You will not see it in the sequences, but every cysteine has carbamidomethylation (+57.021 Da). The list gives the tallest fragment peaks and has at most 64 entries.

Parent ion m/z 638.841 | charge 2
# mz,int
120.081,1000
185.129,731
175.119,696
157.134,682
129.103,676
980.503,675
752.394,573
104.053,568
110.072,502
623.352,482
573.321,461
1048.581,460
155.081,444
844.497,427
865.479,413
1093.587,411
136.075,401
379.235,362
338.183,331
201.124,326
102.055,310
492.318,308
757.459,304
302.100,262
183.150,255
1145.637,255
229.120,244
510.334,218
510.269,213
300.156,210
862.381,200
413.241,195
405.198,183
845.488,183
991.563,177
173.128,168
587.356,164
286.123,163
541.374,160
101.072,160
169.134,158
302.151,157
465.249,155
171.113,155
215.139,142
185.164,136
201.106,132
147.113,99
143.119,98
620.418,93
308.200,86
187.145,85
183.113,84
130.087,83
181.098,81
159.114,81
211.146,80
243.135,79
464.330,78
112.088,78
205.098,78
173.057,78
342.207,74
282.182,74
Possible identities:
1. MPGFSGIEVLAR - 99%
Monoisotopic mass: 1275.6645 Da
Share of listed intensity explained: 34%
Bonds covered: 7 of 11
Organism: Myxococcus xanthus
Neutral mass: 1275.667 Da
Assignments:
imm(F) 120.081
y1 175.119
imm(M) 104.053
y11++ 573.321
y10 1048.581
y8 844.497
y7++ 379.235
imm(E) 102.055
y7 757.459
y11 1145.637
int GIE 300.156
y9 991.563
y5 587.356
b3 286.123
int PGF 302.151
a2 201.106
imm(R-NH3) 112.088
Further peaks fit a co-eluting peptide: LALDLEIATYR (2+, m/z 639.36): b2 185.129, y2 338.183, b4 413.241, y4 510.269, y5 623.352, y6 752.394, y7 865.479, y8 980.503, y9 1093.587

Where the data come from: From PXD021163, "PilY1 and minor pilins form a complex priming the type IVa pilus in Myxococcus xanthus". The sample under study is from Myxococcus xanthus DK 1622. Recorded for this sample: strain: DK1622 derivative. enzyme=trypsin. Instrument | Q Exactive.